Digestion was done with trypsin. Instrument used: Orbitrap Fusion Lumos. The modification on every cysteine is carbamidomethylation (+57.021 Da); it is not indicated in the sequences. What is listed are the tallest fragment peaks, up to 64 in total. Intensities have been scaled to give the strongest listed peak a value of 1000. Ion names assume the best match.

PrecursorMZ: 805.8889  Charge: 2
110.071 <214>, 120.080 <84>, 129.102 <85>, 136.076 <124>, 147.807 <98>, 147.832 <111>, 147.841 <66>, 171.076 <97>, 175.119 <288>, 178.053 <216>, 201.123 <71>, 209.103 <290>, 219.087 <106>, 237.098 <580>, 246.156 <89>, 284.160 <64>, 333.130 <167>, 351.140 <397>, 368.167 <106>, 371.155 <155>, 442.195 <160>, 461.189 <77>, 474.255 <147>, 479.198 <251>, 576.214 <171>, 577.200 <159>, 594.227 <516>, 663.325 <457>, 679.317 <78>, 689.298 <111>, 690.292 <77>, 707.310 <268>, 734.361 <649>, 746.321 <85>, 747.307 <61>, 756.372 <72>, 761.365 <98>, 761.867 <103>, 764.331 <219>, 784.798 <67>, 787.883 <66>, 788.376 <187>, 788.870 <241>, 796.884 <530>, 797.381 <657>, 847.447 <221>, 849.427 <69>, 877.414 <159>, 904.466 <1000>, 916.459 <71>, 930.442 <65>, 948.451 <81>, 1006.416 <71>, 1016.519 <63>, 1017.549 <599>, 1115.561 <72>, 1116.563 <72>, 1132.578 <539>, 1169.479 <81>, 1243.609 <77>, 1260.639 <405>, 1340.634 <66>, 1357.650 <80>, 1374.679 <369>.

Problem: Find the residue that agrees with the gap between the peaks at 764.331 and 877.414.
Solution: Spacing 113.083 -> leucine or isoleucine (L/I), residue mass 113.084.

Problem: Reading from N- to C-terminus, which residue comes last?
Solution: Arginine, R.

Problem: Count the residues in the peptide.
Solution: It contains 15 residues.

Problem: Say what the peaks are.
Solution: 110.071: immonium H, 175.119: y1, 209.103: a2, 219.087: b2-H2O, 237.098: b2, 246.156: y2, 333.130: b3-H2O, 351.140: b3, 461.189: b4-H2O, 479.198: b4, 576.214: b5-H2O, 577.200: b5-NH3, 594.227: b5, 663.325: y6, 679.317: a6, 689.298: b6-H2O, 707.310: b6, 734.361: y7, 746.321: b7-H2O, 747.307: b7-NH3, 756.372: y14++, 764.331: b7, 796.884: parent-H2O++, 797.381: parent-NH3++, 847.447: y8, 877.414: b8, 904.466: y9, 930.442: b9-H2O, 948.451: b9, 1017.549: y10, 1132.578: y11, 1243.609: y12-NH3, 1260.639: y12, 1357.650: y13-NH3, 1374.679: y13

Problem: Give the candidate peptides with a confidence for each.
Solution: [+27.9949]-AHNQDLGLAGSCLAR
ID confidence: 90%
Could also be: nothing close